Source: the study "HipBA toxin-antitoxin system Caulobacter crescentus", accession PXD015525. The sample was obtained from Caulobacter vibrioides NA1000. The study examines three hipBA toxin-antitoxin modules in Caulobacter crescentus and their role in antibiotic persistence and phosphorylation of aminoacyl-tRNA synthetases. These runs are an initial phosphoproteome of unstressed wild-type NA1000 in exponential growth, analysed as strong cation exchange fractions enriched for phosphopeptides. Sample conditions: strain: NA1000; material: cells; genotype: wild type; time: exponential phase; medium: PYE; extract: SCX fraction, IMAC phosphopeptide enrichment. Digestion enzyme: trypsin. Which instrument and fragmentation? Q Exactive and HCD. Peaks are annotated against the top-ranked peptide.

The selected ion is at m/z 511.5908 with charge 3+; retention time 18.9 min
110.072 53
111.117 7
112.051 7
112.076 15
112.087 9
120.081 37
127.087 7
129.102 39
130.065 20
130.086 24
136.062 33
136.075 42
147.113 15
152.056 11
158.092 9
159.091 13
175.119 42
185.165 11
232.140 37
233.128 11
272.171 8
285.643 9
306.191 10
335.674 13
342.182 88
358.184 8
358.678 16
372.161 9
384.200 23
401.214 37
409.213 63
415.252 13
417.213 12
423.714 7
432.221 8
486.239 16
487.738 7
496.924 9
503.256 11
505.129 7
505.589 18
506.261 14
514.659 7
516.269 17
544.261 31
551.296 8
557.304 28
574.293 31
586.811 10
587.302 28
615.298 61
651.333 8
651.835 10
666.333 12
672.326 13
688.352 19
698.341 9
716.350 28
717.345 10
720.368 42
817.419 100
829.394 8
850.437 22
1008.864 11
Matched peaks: y1 175.119, y3 401.214, y4 557.304, y5 720.368, y6 817.419, y6^2+ 409.213, b4 358.184, b5 544.261, b6 615.298, b7 716.350, b7^2+ 358.678, y1-17 158.092, b7-18 698.341, a5 516.269, a6 587.302, a7 688.352, parent-18^3+ 505.589, int PYK(fo) 417.213, immonium R-17 112.087, immonium Y 136.075, immonium W 159.091
Candidates, best first:
- RSGGWATPYK(fo)PER (0.90)
PTMs: formylation on K10; Elemental formula: C68H101N21O20; Calculated monoisotopic mass: 1531.7532 Da; Mass error: -1.7 ppm; Intensity explained: 46%; Cleavages seen: 8 of 12; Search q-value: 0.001